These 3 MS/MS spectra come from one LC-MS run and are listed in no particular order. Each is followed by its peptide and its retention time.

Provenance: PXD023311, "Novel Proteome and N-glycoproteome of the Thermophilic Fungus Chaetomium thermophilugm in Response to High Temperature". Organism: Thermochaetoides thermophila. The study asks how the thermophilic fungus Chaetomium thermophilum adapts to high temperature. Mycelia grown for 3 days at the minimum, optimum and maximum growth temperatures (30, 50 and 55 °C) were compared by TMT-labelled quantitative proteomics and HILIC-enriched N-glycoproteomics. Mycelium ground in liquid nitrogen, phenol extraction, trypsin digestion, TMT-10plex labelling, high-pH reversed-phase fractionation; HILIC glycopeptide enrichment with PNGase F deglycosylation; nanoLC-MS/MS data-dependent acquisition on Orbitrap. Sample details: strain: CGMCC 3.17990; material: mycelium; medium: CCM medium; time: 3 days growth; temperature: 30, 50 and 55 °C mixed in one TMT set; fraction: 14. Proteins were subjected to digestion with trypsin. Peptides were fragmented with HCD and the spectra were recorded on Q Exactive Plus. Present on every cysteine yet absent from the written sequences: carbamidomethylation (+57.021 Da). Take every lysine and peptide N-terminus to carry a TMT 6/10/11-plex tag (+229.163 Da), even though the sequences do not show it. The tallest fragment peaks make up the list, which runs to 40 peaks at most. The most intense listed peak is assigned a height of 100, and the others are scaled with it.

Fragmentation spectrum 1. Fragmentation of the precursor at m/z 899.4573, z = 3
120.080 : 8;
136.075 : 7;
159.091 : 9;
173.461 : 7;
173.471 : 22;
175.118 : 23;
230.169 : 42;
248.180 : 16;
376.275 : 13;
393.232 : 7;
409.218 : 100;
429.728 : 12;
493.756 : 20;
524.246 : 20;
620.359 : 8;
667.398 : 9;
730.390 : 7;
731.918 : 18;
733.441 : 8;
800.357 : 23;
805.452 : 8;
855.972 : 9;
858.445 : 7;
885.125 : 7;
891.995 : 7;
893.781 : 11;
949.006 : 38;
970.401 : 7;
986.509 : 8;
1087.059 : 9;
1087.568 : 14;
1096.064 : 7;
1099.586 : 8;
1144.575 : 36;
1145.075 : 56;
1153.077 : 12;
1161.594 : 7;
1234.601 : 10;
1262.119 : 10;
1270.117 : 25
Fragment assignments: [(175.118, "y1 +R"), (409.218, "y3 +YA"), (524.246, "y4 +N(deam)"), (800.357, "y6 +FE"), (393.232, "b1 +Y"), (620.359, "b4 +GGL"), (733.441, "b5 +L"), (667.398, "b8^2+ +NKE"), (731.918, "b9^2+ +E"), (805.452, "b10^2+ +F"), (855.972, "b11^2+ +T"), (949.006, "b13^2+ +AD"), (1087.059, "b15^2+ +FE"), (1144.575, "b16^2+ +N(deam)"), (893.781, "precursor-17^3+"), (730.390, "int(NKEE)"), (120.080, "Imm-F"), (136.075, "Imm-Y"), (230.169, "intact tag"), (1087.568, "b15^2+ M+1"), (1145.075, "b16^2+ M+1")]
Possible peptides:
  YGGLLNKEEFTADFEN(deam)YAR 0.99
Elution time: 29.2 minutes

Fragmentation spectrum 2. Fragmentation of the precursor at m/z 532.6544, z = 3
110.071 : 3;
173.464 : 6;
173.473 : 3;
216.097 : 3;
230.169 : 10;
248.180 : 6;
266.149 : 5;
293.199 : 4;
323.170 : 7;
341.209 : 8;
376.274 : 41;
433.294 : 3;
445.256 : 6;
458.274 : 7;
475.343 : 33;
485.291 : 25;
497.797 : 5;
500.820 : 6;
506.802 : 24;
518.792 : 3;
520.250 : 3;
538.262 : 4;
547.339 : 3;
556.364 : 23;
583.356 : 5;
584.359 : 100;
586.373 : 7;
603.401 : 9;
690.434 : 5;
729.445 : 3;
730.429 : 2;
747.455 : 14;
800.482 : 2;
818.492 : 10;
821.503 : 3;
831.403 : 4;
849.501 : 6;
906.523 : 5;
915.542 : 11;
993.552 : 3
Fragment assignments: [(376.274, "y1 +K"), (475.343, "y2 +V"), (603.401, "y3 +Q"), (690.434, "y4 +S"), (747.455, "y5 +G"), (818.492, "y6 +A"), (915.542, "y7 +P"), (458.274, "y7^2+"), (506.802, "y8^2+ +P"), (485.291, "b3 +PTG"), (584.359, "b4 +V"), (849.501, "b7 +PPA"), (906.523, "b8 +G"), (993.552, "b9 +S"), (586.373, "y3-17"), (729.445, "y5-18"), (730.429, "y5-17"), (800.482, "y6-18"), (497.797, "y8-18^2+"), (556.364, "a4"), (821.503, "a7"), (216.097, "int(SQ)"), (266.149, "int(PPA)"), (323.170, "int(PPAG)"), (538.262, "int(PPAGSQ)"), (230.169, "intact tag")]
Possible peptides:
  PTGVPPAGSQVK 0.99
Elution time: 14.1 minutes

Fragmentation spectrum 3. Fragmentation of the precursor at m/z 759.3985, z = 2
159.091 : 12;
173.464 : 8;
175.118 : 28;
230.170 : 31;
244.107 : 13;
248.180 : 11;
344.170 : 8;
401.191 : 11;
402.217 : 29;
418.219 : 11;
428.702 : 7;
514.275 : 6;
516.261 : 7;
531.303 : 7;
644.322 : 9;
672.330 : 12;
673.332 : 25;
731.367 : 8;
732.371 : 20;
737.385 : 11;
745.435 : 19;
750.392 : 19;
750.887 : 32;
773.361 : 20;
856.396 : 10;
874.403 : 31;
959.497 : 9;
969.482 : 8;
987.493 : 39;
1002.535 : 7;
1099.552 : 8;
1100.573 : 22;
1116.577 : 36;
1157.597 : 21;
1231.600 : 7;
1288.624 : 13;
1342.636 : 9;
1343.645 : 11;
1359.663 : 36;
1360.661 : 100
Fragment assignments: [(175.118, "y1 +R"), (418.219, "y3 +GW"), (531.303, "y4 +I"), (745.435, "y6 +TL"), (1002.535, "y8 +QE"), (1116.577, "y9 +N"), (1231.600, "y10 +N(deam)"), (402.217, "b2 +GN(deam)"), (516.261, "b3 +N"), (644.322, "b4 +Q"), (773.361, "b5 +E"), (874.403, "b6 +T"), (987.493, "b7 +L"), (1100.573, "b8 +I"), (1157.597, "b9 +G"), (344.170, "y2-17"), (401.191, "y3-17"), (514.275, "y4-17"), (1099.552, "y9-17"), (856.396, "b6-18"), (969.482, "b7-18"), (959.497, "a7"), (750.392, "precursor-18^2+"), (750.887, "precursor-17^2+"), (244.107, "int(GW)"), (159.091, "Imm-W"), (230.170, "intact tag")]
Possible peptides:
  GN(deam)NQETLIGWR 0.99
Elution time: 22.4 minutes